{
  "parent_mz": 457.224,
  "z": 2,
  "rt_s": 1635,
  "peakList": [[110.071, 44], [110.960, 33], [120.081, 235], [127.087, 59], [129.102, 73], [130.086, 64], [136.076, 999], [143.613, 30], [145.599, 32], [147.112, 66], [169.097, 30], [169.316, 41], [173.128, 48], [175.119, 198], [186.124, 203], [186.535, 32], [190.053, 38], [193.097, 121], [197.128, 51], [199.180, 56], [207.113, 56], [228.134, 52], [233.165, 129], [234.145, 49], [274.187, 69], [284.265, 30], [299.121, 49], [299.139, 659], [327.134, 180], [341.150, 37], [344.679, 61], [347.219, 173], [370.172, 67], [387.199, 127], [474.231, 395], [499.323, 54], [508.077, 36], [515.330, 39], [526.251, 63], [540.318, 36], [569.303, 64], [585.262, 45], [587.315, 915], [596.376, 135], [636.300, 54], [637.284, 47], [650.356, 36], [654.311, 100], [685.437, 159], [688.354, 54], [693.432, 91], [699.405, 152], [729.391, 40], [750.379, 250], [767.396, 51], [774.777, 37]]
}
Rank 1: YYLSPDR, high
Mods: none; Order taken from the database: P5-D6
Peaks accounted for: imm(Y) 136.076; y1 175.119; a2 299.139; b2 327.134; y3-NH3 370.172; y3 387.199; y4 474.231; y5-H2O 569.303; y5 587.315; y6 750.379

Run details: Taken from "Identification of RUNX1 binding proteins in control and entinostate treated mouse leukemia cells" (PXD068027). Species: Mus musculus. Peptides were generated by digestion with trypsin. Instrument = Orbitrap Fusion Lumos; fragmentation = HCD.